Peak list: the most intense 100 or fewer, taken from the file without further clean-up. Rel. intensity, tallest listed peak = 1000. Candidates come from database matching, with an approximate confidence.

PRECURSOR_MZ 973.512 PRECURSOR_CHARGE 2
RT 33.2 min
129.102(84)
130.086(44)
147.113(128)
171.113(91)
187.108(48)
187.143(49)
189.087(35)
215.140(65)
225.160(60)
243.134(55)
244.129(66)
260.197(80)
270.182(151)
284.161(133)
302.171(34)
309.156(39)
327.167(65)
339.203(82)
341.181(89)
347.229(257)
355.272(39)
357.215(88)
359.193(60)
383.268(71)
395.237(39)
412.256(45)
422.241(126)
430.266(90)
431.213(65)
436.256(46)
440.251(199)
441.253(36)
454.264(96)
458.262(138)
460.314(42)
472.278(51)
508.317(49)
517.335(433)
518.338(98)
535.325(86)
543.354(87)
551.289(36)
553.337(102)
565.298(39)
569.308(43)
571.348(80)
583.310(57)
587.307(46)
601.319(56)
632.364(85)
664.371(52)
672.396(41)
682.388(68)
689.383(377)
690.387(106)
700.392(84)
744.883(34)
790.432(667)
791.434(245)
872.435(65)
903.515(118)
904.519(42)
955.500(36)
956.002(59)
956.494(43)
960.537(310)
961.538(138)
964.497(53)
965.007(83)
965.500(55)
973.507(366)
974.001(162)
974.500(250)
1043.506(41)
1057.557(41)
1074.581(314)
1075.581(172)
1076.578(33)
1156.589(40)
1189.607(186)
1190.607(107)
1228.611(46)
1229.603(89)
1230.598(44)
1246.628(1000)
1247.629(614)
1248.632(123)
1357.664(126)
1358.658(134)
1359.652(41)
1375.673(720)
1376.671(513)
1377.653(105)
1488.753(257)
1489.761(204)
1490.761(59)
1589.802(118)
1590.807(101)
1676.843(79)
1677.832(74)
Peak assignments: 147.113 [y1] | 260.197 [y2] | 347.229 [y3] | 460.314 [y4] | 517.335 [y5] | 632.364 [y6] | 689.383 [y7] | 790.432 [y8] | 903.515 [y9] | 960.537 [y10] | 1074.581 [y11] | 1189.607 [y12] | 1246.628 [y13] | 1375.673 [y14] | 1488.753 [y15] | 744.883 [y15^2] | 1589.802 [y16] | 1676.843 [y17] | 171.113 [b2] | 270.182 [b3] | 357.215 [b4] | 458.262 [b5] | 571.348 [b6] | 700.392 [b7] | 872.435 [b9] | 1043.506 [b11] | 1156.589 [b12] | 129.102 [y1-18] | 130.086 [y1-17] | 1057.557 [y11-17] | 1228.611 [y13-18] | 1229.603 [y13-17] | 1357.664 [y14-18] | 339.203 [b4-18] | 440.251 [b5-18] | 553.337 [b6-18] | 430.266 [a5] | 543.354 [a6] | 672.396 [a7] | 964.497 [precursor-18^2] | 973.507 [precursor^2] | 187.108 [internal VS] | 187.143 [internal TL-28] | 189.087 [internal ST] | 215.140 [internal TL] | 243.134 [internal LE] | 244.129 [internal GVS] | 284.161 [internal STL-18] | 302.171 [internal STL] | 431.213 [internal STLE] | 441.253 [b5-18 M+1] | 518.338 [y5 M+1] | 690.387 [y7 M+1] | 791.434 [y8 M+1] | 904.519 [y9 M+1] | 961.538 [y10 M+1] | 965.007 [precursor-18^2 M+1] | 965.500 [precursor-18^2 M+2] | 974.001 [precursor^2 M+1] | 974.500 [precursor^2 M+2] | 1075.581 [y11 M+1] | 1076.578 [y11 M+2] | 1190.607 [y12 M+1] | 1230.598 [y13-17 M+1] | 1247.629 [y13 M+1] | 1248.632 [y13 M+2] | 1358.658 [y14-18 M+1] | 1359.652 [y14-18 M+2] | 1376.671 [y14 M+1] | 1489.761 [y15 M+1] | 1490.761 [y15 M+2] | 1590.807 [y16 M+1] | 1677.832 [y17 M+1]
Match: LGVSTLEGDNGITGDGLSIK, near certain
Chemical formula: C82H140N22O32; Calculated monoisotopic mass: 1945.0004 Da; Share of listed intensity explained: 88%; Backbone bonds with an ion: 18 of 19; Species: Cellulophaga lytica; Order not fixed by the main ion series: L1-G2

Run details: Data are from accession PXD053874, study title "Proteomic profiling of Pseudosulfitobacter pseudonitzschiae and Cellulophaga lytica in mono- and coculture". The study covers Cellulophaga lytica and Pseudosulfitobacter pseudonitzschiae. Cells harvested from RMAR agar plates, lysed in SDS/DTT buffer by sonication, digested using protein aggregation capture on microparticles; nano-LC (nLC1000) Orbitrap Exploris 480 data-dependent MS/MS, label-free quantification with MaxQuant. Sample details: material: cells from agar colonies; medium: RMAR agar (1.2% agar). Proteins were proteolysed with trypsin. How were the spectra acquired? On Orbitrap Exploris 480, using HCD.